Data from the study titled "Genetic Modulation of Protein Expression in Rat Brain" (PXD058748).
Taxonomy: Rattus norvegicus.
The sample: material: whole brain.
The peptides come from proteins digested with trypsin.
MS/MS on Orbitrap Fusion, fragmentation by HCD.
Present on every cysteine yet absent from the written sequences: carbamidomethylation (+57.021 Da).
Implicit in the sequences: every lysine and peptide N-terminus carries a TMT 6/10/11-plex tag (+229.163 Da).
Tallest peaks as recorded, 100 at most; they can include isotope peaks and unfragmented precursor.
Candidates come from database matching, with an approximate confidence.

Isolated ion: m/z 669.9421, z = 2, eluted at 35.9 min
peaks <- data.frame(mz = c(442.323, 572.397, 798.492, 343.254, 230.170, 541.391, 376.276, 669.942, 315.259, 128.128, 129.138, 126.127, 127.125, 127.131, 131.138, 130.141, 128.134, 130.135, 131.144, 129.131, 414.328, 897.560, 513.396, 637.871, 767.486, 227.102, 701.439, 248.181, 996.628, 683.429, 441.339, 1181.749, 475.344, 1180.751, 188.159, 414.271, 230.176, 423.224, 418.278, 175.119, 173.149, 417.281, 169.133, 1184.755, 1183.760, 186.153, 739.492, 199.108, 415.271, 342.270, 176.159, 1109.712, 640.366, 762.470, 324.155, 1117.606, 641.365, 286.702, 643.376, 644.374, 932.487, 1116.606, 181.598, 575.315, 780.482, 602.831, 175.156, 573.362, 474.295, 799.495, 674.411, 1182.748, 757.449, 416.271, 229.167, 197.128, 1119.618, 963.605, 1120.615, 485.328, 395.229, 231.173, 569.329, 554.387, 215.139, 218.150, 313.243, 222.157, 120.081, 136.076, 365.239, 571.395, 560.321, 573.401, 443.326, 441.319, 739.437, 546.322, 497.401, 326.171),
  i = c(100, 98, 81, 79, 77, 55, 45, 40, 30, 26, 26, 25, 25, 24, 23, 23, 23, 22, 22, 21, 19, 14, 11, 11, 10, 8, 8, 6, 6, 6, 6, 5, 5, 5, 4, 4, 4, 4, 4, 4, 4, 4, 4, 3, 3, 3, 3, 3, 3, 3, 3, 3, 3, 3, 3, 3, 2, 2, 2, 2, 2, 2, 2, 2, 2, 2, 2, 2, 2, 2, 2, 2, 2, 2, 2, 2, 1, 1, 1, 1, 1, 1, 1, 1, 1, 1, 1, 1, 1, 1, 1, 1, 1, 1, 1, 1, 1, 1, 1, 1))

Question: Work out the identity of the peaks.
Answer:
376.276,y1 +K
475.344,y2 +V
572.397,y3 +P
701.439,y4 +E
798.492,y5 +P
897.560,y6 +V
996.628,y7 +V
343.254,b1 +L
442.323,b2 +V
541.391,b3 +V
767.486,b5 +PE
963.605,b7 +PV
554.387,y3-H2O
683.429,y4-H2O
780.482,y5-H2O
315.259,a1
414.328,a2
513.396,a3
739.492,a5
669.942,parent(2+)
169.133,int(VP-CO)
197.128,int(VP)
199.108,int(PE-CO)
227.102,int(PE)
324.155,int(PEP)
326.171,int(VPE)
423.224,int(VPEP)
230.170,cleaved tag
126.127,tag reporter
127.125,tag reporter
127.131,tag reporter
128.128,tag reporter
128.134,tag reporter
129.131,tag reporter
129.138,tag reporter
130.135,tag reporter
130.141,tag reporter
131.138,tag reporter
131.144,tag reporter
231.173,cleaved tag M+1
443.326,b2 M+1
573.401,y3 M+1
799.495,y5 M+1

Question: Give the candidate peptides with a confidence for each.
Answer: LVVPEPVK [high, 99%]

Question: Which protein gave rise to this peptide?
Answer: N-terminal EF-hand calcium-binding protein 2 (Necab2, F1LQY6), residues 230 to 237.